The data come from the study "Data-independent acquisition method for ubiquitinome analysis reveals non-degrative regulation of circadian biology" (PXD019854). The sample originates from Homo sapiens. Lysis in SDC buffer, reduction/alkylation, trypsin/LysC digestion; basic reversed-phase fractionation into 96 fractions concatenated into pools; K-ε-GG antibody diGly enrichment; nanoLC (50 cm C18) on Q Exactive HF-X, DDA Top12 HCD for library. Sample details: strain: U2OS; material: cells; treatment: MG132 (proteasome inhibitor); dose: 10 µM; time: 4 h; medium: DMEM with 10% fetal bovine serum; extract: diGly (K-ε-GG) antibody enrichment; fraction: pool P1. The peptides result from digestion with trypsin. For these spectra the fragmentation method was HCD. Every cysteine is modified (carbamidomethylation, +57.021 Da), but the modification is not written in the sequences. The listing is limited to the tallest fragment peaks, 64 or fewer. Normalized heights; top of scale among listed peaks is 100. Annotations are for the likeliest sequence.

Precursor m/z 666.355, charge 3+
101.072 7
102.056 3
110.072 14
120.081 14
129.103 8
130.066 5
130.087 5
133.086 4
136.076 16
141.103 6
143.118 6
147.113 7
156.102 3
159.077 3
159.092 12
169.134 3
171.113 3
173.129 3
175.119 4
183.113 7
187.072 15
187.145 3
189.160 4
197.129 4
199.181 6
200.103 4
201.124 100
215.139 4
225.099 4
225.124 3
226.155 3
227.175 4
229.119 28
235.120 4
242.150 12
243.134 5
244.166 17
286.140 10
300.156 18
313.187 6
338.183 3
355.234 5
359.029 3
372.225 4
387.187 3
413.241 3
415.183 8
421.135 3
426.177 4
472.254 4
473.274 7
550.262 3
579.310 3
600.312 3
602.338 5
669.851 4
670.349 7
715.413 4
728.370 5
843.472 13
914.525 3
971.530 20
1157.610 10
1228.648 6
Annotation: Imm-Q (101.072), Imm-E (102.056), y1-H2O (129.103), y1-NH3 (130.087), internal-LG-CO (143.118), y1 (147.113), internal-TG (159.077), Imm-W (159.092), internal-LG (171.113), internal-GE (187.072), internal-LL-CO (199.181), internal-QA (200.103), a2 (201.124), internal-EL-CO (215.139), internal-EL-H2O (225.124), y2-H2O (226.155), internal-LL (227.175), b2 (229.119), internal-LQ (242.150), internal-EL (243.134), y2 (244.166), b3 (286.140), internal-LGE (300.156), internal-LQA (313.187), internal-LLQ (355.234), y4 (372.225), a4 (387.187), internal-LGEL (413.241), b4 (415.183), internal-GAK[GG]T (472.254), y5 (473.274), y11^2+ (579.310), y13-H2O^2+ (669.851), y13-NH3^2+ (670.349), y6 (715.413), y8 (843.472), y10 (971.530), y11 (1157.610), y12 (1228.648)
Ranked matches:
1) DLGELLQAWGAGAK[GG]TGAPK | 0.99
Modifications: a diglycine remnant of ubiquitin on K14
Elemental formula: C88H141N25O28
Bonds covered: 12 of 18
Protein: Coiled-coil domain-containing protein 22 (CCDC22, O60826)
Position in protein: 271-289
Taxon: Homo sapiens
Neutral mass: 1996.043 Da
Residues the ladder does not order: D1-L2, L5-Q7, G10-A11, G12-A13, G16-A17